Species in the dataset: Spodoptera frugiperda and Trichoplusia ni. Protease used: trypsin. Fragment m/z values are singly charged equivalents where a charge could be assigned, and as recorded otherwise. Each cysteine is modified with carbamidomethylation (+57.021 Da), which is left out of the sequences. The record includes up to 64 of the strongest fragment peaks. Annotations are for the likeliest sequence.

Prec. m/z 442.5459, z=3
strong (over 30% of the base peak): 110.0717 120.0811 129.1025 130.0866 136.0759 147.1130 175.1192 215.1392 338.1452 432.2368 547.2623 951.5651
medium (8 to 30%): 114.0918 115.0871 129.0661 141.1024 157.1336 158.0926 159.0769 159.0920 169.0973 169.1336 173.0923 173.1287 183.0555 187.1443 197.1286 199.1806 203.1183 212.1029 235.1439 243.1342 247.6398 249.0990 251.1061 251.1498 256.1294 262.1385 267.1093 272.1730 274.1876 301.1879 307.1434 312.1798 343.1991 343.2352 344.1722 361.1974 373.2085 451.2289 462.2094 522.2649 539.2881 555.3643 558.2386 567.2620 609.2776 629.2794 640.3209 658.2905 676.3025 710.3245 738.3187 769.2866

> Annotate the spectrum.
175.1192 y1; 361.1974 y2; 432.2368 y3; 547.2623 y4; 676.3025 y5; 338.1452 b3; 451.2289 b4; 522.2649 b5; 158.0926 y1-NH3; 344.1722 y2-NH3; 658.2905 y5-H2O; 173.0923 a2; 110.0717 Imm-H; 159.0920 Imm-W

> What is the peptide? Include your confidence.
AEHLAQEDAWR, almost certain, 99%

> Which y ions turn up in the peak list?
y1, y2, y3, y4 and y5.